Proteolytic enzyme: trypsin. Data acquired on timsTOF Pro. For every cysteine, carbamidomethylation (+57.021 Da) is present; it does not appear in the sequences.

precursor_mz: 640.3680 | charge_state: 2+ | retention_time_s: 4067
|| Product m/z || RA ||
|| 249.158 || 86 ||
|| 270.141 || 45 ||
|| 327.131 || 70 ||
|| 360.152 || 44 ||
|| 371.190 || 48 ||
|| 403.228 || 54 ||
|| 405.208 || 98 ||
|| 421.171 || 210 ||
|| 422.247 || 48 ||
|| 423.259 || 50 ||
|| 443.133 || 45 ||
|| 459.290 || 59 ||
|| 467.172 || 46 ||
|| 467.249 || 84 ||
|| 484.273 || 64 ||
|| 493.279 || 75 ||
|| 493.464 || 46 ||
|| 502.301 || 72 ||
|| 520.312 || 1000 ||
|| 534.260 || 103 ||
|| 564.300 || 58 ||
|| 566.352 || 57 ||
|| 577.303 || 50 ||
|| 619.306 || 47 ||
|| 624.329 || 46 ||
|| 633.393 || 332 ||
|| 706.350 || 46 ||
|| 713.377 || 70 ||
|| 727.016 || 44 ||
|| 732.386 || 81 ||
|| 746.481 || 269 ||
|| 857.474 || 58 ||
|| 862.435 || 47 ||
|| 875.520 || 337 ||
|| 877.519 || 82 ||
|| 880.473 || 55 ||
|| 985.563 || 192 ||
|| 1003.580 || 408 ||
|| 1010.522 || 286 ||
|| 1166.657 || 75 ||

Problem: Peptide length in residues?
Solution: Residues: 10.

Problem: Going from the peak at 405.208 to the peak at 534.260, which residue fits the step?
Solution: It works out to 129.052, which fits glutamate (E) (residue mass 129.043).

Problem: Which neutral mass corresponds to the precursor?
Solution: 1278.721 Da; that is (m/z − 1.00728) times 2.

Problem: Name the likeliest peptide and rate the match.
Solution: IYQEILPLYK (confidence 99%)

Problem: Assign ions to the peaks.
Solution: 423.259 = y_3 +LYK, 520.312 = y_4 +P, 633.393 = y_5 +L, 746.481 = y_6 +I, 875.520 = y_7 +E, 1003.580 = y_8 +Q, 502.301 = y_8^2+, 1166.657 = y_9 +Y, 405.208 = b_3 +IYQ, 534.260 = b_4 +E, 857.474 = b_7 +ILP, 985.563 = y_8-H2O, 249.158 = a_2, 371.190 = int. QEI, 421.171 = int. YQE, 484.273 = int. QEIL

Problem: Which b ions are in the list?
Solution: b3, b4 and b7.

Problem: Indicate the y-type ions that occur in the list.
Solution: y3, y4, y5, y6, y7, y8 and y9.